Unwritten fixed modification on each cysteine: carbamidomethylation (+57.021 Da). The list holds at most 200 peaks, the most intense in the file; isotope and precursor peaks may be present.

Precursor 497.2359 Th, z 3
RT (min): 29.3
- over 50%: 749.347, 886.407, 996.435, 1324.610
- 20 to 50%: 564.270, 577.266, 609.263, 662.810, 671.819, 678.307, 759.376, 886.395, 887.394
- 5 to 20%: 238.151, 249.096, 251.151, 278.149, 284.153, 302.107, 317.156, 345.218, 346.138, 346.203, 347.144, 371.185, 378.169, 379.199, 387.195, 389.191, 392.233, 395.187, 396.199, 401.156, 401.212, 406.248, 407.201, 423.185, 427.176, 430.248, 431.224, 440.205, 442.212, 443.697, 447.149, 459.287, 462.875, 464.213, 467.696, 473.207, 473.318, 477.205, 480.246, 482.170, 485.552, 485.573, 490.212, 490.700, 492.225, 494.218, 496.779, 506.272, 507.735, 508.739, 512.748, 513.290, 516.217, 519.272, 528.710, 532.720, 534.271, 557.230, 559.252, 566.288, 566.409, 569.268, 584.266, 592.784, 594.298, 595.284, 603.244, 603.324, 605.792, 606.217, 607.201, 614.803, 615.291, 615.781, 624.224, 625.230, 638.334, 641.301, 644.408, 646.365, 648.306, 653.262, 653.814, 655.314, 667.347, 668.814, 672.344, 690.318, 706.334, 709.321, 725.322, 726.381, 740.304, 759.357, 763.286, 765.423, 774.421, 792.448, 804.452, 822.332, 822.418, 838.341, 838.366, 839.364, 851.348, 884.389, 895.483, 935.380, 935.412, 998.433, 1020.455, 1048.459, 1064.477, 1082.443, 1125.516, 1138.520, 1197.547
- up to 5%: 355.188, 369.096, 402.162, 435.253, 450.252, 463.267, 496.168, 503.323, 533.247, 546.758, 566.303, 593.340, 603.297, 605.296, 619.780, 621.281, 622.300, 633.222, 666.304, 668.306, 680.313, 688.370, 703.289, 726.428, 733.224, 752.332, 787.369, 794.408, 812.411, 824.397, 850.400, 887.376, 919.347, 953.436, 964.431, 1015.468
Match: FNTLQHAGDDLMK
Reliability: 99%
Mods: none; Elemental formula: C64H100N18O21S; Backbone bonds with an ion: 10 of 12; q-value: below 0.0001; Neutral mass: 1488.686 Da; Residues the ladder does not order: D10-L11, M12-K13
Peaks accounted for:
| m/z | ion |
|---|---|
| 1324.61 | y12-H2O |
| 996.44 | y9-H2O |
| 886.41 | y8 |
| 749.35 | y7 |
| 662.81 | y12-H2O^2 |
| 678.31 | y6 |
| 671.82 | y12^2 |
| 564.27 | y10^2 |
| 614.80 | y11^2 |
| 506.27 | y4 |
| 346.14 | b3-NH3 |
| 605.79 | y11-H2O^2 |
| 278.15 | y2 |
| 371.19 | b6^2 |
| 507.74 | y9^2 |
| 1082.44 | b10-NH3 |
| 812.41 | b7 |
| 621.28 | y5 |

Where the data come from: Peptides were produced with trypsin as the protease.